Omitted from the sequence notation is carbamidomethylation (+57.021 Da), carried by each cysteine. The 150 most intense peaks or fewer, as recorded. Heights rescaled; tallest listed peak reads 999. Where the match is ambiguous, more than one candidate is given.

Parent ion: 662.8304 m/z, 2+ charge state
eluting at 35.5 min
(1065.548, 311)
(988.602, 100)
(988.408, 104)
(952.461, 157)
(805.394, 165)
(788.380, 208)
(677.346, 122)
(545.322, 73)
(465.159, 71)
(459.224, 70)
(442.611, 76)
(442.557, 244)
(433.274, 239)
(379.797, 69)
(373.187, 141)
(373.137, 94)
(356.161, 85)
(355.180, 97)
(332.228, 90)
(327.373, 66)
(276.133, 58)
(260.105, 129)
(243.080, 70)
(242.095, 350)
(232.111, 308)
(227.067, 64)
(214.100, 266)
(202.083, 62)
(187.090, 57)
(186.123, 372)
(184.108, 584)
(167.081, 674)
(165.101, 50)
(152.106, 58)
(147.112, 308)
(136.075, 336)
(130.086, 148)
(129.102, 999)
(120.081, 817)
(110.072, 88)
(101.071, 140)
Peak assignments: a1 = 101.07; imm. F = 120.08; y1-H2O = 129.10; y1-NH3 = 130.09; y1 = 147.11; internal GK = 186.12; a2 = 232.11; b2-H2O = 242.10; b2-NH3 = 243.08; b2 = 260.11; internal FQ = 276.13; y3 = 332.23; b3-H2O = 355.18; b3-NH3 = 356.16; b3 = 373.19; y4 = 433.27; y6 = 677.35; y7-NH3 = 788.38; y7 = 805.39; y8 = 952.46; y9 = 1065.55
What it could be:
1. QMLFQDETGKK | 99%
Calculated mass: 1323.6493 Da
Explained intensity: 62%
Bond coverage: 7 of 10
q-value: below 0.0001
Source protein: HAMP domain-containing protein (HMPREF9195_01860, A0AA87TEF3)
Protein positions: 263-273
Stretches of unproven order: Q1-M2, D6-E7, G9-K10

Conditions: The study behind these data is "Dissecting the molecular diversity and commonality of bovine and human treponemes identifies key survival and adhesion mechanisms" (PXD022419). The sample: material: cell pellet. Digestion: trypsin. Analysis was carried out on Q Exactive.